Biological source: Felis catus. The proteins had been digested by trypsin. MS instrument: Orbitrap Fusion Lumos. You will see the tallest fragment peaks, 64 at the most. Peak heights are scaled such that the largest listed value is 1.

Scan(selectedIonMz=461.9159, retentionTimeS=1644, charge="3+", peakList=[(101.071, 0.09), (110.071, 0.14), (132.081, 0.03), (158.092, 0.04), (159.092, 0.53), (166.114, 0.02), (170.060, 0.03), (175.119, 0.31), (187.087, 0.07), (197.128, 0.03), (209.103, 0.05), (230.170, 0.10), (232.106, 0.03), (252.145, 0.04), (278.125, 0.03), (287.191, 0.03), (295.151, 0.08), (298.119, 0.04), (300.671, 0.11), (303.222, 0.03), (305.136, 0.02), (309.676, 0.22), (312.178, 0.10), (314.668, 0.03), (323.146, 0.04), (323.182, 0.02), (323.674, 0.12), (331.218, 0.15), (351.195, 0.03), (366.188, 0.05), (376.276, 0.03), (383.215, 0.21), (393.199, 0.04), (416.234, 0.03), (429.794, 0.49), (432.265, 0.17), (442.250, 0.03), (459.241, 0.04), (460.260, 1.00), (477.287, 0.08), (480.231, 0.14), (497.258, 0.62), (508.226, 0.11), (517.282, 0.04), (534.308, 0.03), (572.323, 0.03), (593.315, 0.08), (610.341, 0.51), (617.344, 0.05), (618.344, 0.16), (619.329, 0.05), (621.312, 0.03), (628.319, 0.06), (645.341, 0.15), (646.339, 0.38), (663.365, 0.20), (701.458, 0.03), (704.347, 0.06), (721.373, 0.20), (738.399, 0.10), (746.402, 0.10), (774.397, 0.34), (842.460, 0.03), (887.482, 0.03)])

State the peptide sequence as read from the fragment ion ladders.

The neutral mass is 1382.726 Da for the 3+ precursor at m/z 461.9159.

Beginning at water plus a proton (19.018), read the y ions from the C-terminus:
y1 175.119: +156.101 = R
y2 312.178: +137.059 = H
y3 383.215: +71.037 = A
y4 497.258: +114.043 = N
y5 610.341: +113.083 = L/I
y6 738.399: +128.058 = Q
MH+ - last y ion: 645.33 = residues not identified by this step

From a start of one proton (1.007), the b ions read from the N-terminal end:
b1 331.218: +330.211 = T with the terminal +229.16
b2 460.260: +129.042 = E
b3 646.339: +186.079 = W
b4 774.397: +128.058 = Q
b5 887.482: +113.085 = L/I

The spectrum matches [+229.1629]-TEWQLNAHR, whose calculated mass is 1382.726 Da. Telling L from I takes more than these masses.

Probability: 99%
Peak annotations:
m/z 175.12: y1 +R
m/z 312.18: y2 +H
m/z 383.22: y3 +A
m/z 497.26: y4 +N
m/z 610.34: y5 +L
m/z 738.40: y6 +Q
m/z 331.22: b1 +[+229.1629]-T
m/z 460.26: b2 +E
m/z 646.34: b3 +W
m/z 774.40: b4 +Q
m/z 887.48: b5 +L
m/z 158.09: y1-NH3
m/z 295.15: y2-NH3
m/z 366.19: y3-NH3
m/z 480.23: y4-NH3
m/z 593.32: y5-NH3
m/z 721.37: y6-NH3
m/z 442.25: b2-H2O
m/z 303.22: a1
m/z 432.27: a2
m/z 618.34: a3
m/z 746.40: a4
m/z 209.10: int. AH
m/z 323.15: int. NAH
m/z 101.07: immonium Q
m/z 110.07: immonium H
m/z 159.09: immonium W
m/z 230.17: tag ion